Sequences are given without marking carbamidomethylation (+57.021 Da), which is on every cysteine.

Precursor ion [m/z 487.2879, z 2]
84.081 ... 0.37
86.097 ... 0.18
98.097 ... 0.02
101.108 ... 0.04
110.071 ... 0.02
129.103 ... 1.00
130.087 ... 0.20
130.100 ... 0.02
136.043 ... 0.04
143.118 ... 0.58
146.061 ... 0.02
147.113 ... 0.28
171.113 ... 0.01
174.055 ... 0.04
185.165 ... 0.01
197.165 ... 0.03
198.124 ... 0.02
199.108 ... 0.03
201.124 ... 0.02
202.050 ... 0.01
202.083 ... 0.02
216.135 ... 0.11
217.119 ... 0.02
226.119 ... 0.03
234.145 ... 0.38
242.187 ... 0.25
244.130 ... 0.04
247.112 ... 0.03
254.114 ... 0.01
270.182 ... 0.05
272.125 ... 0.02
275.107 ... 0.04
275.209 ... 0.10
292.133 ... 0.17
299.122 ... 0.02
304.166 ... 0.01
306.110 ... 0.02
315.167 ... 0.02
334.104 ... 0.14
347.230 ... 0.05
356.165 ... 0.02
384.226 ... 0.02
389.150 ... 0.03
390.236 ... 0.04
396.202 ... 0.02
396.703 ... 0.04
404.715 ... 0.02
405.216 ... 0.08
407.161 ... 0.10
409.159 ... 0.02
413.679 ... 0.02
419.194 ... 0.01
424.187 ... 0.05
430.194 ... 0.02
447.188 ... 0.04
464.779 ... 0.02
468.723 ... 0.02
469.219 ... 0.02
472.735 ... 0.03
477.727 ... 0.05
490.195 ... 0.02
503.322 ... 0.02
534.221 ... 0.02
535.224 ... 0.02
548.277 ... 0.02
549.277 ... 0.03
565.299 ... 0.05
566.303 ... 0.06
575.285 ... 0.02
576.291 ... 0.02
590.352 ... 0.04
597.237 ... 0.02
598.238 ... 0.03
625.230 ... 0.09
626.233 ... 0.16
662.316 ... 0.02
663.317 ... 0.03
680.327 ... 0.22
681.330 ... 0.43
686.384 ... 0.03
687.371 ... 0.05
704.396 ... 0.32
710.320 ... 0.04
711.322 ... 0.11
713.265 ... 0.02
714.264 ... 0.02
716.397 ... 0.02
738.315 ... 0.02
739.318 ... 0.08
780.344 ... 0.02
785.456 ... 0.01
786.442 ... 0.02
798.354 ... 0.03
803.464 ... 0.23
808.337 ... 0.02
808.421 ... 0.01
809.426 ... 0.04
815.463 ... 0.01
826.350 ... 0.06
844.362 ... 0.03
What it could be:
1. RLNN(deam)IKSK: very likely
Elemental formula: C41H76N14O13; Matched intensity: 39%
Interpreted peaks:
84.081,K-NH3 immonium
86.097,L/I immonium
101.108,K immonium
129.103,y(1)-H2O+
130.087,y(1)-NH3+
147.113,y(1)+
216.135,y(2)-H2O+
217.119,y(2)-NH3+
234.145,y(2)+
590.352,y(5)+
686.384,y(6)-H2O+
687.371,y(6)-NH3+
704.396,y(6)+

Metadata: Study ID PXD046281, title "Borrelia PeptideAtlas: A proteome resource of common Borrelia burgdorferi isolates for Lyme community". Organism(s): Borreliella burgdorferi. Experimental condition: run type: fraction series; strain: B31-5A4; extract: total proteome, high pH reversed-phase fractionation; fraction: fraction 14.